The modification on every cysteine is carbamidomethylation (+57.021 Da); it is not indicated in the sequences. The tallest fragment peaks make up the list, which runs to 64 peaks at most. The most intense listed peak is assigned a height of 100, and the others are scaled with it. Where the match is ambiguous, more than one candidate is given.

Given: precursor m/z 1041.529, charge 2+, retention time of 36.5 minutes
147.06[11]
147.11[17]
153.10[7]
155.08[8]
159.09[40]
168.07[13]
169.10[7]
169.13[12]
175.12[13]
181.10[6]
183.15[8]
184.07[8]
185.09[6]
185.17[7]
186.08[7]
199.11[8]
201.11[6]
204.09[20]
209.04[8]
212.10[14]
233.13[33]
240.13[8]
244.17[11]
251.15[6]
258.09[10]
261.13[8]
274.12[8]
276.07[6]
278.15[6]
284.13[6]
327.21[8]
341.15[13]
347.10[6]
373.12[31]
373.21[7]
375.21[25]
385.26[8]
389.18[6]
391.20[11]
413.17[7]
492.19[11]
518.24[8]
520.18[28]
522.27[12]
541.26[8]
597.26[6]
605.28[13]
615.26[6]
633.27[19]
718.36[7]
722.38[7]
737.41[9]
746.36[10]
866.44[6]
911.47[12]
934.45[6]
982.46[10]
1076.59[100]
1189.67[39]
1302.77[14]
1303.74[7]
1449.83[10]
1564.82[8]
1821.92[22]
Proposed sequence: M[Oxidation]IPCDFILPIETHNPIR
Estimated confidence: 99%
Close rivals: none
Chemical formula: C93H148N24O26S2
Calculated monoisotopic mass: 2081.0438 Da
Explained intensity: 44%
Source protein: Glucose-6-phosphate isomerase (M513_06373, A0A085M671)
Location: 551-567
Organism: Trichuris suis
Neutral mass: 2081.043 Da
Order not fixed by the main ion series: M1-I2, P3-C4, P9-I10, T12-N14, P15-I16
Fragment matches: 175.12 y1, 233.13 a2, 261.13 b2, 373.12 internal PCD, 385.26 y3, 520.18 internal PCDF, 633.27 internal PCDFI, 737.41 y6, 746.36 internal PCDFIL, 866.44 y7, 911.47 y15++, 1076.59 y9, 1189.67 y10, 1302.77 y11, 1449.83 y12, 1564.82 y13, 1821.92 y15

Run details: The material is from Trichuris suis. The enzyme used for digestion was trypsin. Source instrument: Q Exactive.